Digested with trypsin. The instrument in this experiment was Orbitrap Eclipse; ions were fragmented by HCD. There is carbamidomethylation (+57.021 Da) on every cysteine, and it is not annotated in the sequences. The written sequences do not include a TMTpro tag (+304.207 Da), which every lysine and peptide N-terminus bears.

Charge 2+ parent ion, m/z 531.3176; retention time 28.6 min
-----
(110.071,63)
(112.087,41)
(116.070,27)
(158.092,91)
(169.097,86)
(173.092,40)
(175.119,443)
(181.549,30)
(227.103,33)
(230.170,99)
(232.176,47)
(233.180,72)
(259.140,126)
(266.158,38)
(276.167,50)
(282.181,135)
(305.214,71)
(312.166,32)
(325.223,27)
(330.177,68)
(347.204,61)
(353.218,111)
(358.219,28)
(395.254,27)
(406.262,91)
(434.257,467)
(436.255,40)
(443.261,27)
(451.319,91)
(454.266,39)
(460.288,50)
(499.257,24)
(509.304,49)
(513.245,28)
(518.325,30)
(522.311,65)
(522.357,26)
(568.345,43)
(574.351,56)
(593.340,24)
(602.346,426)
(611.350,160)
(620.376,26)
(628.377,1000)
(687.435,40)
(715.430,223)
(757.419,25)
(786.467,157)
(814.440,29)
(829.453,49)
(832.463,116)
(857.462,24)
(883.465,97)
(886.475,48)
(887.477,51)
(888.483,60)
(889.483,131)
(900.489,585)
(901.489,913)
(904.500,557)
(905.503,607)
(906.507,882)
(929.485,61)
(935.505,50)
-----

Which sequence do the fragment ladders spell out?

Converting the precursor at m/z 531.3176 (2+) to neutral mass gives 1060.621 Da.

y ladder, starting at 19.018 for water plus a proton, read from the C-terminus:
y1 175.119: +156.101 = R
y2 276.167: +101.048 = T
y3 347.204: +71.037 = A
y4 460.288: +113.084 = L/I
y6 628.377: +168.089 = possibly A + P
How far from the last y ion to MH+? 433.25 = E with the terminal +304.21

b ions read from the N-terminal end; the starting point is a proton (1.007):
b1 434.257: +433.250 = E with the terminal +304.21
b3 602.346: +168.089 = possibly A + P
b4 715.430: +113.084 = L/I
b5 786.467: +71.037 = A
From the end of the b ladder to the whole peptide (MH+, less water): 257.15 = possibly R + T

Partial sequence: E{168.089}LATR. Mass does not tell L from I, so L stands for either.

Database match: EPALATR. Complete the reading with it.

PA accounts for the 168.089 gap (calc. 168.090).
Total: 1060.620 Da calculated, 1060.621 Da from the precursor.

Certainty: 99%
Interpreted peaks:
112.09 → immonium R-NH3
158.09 → y1-NH3
175.12 → y1
259.14 → y2-NH3
276.17 → y2
282.18 → int(PAL)
305.21 → tag ion
330.18 → y3-NH3
347.20 → y3
353.22 → int(PALA)
406.26 → a1
434.26 → b1
443.26 → y4-NH3
454.27 → int(PALAT)
460.29 → y4
522.31 → prec-H2O^2
574.35 → a3
602.35 → b3
611.35 → y6-NH3
628.38 → y6
687.44 → a4
715.43 → b4
786.47 → b5